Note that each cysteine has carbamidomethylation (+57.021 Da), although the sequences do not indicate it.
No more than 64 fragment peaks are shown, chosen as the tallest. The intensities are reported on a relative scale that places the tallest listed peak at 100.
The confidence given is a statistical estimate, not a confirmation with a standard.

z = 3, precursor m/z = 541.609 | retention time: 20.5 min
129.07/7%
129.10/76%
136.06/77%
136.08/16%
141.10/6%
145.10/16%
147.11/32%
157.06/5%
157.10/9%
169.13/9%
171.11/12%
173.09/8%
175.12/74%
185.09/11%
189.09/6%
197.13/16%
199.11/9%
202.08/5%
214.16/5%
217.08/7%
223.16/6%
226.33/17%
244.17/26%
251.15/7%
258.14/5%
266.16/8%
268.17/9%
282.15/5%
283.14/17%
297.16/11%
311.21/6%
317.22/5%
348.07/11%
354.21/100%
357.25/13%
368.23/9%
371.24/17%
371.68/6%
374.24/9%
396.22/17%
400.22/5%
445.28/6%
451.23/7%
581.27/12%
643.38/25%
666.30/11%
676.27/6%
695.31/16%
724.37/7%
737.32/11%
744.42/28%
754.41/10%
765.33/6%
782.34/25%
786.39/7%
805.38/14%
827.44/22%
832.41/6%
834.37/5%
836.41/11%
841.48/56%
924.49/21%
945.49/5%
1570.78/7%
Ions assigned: 147.11 (y1 +K); 374.24 (y3 +NL); 445.28 (y4 +A); 643.38 (y6 +TP); 744.42 (y7 +T); 841.48 (y8 +P); 266.16 (b2 +HK); 581.27 (b5 +DAE); 695.31 (b6 +N); 782.34 (b7 +S); 129.10 (y1-H2O); 283.14 (int PAN); 396.22 (int PANL)
Ranking:
#1 HKDAENSPTTPANLK (0.99)
PTMs: none
Formula: C68H111N21O25
Monoisotopic mass: 1621.8060 Da
Matched intensity: 31%
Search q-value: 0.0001

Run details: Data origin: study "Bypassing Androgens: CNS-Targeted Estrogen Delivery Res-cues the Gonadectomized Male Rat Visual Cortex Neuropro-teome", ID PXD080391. Taxonomy: Rattus norvegicus. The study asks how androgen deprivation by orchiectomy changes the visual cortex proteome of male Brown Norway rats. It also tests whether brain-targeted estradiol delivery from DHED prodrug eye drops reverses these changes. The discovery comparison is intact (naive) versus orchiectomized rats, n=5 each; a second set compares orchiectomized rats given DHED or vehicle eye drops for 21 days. Visual cortex homogenized in 8 M urea, reduced, alkylated, trypsin digested, C18 cleanup; nanoLC on PepMap Neo C18 with Orbitrap Exploris 480, positive mode, DDA (90 min gradient) and DIA (60 min, variable 8 m/z windows). Recorded for this sample: strain: Brown Norway; material: visual cortex. Digestion: trypsin. The measurements were made on Orbitrap Exploris 480.